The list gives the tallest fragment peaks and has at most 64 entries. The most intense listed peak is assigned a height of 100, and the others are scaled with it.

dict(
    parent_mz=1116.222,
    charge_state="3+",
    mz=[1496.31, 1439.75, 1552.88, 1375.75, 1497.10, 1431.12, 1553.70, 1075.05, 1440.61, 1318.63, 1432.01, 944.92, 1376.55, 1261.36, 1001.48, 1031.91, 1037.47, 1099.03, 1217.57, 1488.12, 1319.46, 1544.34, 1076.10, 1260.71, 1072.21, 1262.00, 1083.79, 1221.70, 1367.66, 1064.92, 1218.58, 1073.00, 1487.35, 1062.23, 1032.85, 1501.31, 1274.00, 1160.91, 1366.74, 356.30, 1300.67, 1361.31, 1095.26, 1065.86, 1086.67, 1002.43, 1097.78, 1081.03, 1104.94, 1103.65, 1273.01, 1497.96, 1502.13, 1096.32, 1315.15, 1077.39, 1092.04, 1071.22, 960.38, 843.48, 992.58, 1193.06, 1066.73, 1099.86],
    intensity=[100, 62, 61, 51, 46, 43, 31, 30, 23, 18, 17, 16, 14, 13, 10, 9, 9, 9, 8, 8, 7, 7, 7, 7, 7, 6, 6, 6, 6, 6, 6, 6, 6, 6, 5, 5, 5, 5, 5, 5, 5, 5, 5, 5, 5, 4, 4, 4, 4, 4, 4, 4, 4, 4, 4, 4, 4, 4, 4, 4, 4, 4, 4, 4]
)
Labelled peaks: {"y25^2": 1496.31, "y24^2": 1439.75, "y26^2": 1552.88, "y23^2": 1375.75, "b24^2": 1431.12, "y18^2": 1075.05, "y22^2": 1318.63, "y16^2": 944.92, "y21^2": 1261.36, "y17^2": 1001.48, "b17^2": 1037.47, "y20^2": 1217.57, "y7": 843.48}
Matches:
1. NQIIQNDSWVFIN(deam)SFHELETSQLDQLAR	0.85
PTMs: deamidation on N13
Calculated mass: 3345.6266 Da
Share of listed intensity explained: 53%
Bond coverage: 13 of 27

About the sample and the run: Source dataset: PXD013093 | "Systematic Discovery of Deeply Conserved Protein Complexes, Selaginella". This sample is of Selaginella moellendorffii origin. The sample: run type: fraction series; material: green tissue; extract: native protein extract, size exclusion chromatography; fraction: SEC fraction 26. Cleaved with trypsin. Acquired on Orbitrap Fusion Lumos. The fragment scans are low resolution (about ±0.5 m/z).